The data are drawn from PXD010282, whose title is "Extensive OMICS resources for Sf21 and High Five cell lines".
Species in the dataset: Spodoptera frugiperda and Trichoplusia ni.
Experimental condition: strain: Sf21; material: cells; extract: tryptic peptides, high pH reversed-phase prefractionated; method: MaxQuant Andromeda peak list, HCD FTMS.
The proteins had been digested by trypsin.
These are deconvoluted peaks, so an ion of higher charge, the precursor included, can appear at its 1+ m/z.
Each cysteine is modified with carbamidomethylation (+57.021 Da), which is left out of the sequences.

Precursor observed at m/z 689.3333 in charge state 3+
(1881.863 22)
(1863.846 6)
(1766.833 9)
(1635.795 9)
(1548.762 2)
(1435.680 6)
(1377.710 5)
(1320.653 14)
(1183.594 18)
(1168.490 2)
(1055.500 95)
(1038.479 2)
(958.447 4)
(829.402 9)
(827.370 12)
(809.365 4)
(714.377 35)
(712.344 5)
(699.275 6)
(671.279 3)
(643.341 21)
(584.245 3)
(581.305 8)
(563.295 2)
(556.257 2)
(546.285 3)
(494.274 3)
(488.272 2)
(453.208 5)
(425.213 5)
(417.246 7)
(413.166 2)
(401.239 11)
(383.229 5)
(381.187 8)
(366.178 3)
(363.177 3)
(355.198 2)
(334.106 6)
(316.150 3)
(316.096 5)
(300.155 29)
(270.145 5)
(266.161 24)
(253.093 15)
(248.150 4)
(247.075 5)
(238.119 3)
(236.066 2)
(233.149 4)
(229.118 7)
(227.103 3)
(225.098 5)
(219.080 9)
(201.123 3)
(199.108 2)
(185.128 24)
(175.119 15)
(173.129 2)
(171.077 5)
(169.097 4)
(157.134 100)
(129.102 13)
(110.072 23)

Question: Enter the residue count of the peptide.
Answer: Peptide length = 18 residues.

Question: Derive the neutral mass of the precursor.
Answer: Taking the proton mass 1.00728 off the m/z and then multiplying by 3 gives 2064.978 Da.

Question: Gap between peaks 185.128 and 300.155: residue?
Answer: Here the gap is 115.027, a match for aspartate (D) with its residue mass of 115.027.

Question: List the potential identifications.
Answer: AIDMSIDHKPEDAPELER, probability 99%

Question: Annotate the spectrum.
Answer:
175.12	y1
417.25	y3
546.29	y4
643.34	y5
714.38	y6
829.40	y7
958.45	y8
1055.50	y9
1183.59	y10
1320.65	y11
1435.68	y12
1548.76	y13
1635.80	y14
1766.83	y15
1881.86	y16
185.13	b2
300.16	b3
1038.48	y9-NH3
1863.85	y16-H2O
157.13	a2
169.10	int AP
173.13	int SI-CO
199.11	int PE-CO
201.12	int SI
219.08	int MS
225.10	int DH-CO
227.10	int PE
229.12	int ID
247.08	int DM
253.09	int DH
266.16	int HK
316.10	int DMS-H2O
316.15	int SID
334.11	int DMS
355.20	int KPE
366.18	int IDH
381.19	int DHK
413.17	int PEDA
453.21	int SIDH
494.27	int IDHK
110.07	H immonium

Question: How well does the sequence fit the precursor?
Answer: Theoretical m/z = 689.3335, thus error = -0.3 ppm.

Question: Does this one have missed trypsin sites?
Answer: Zero.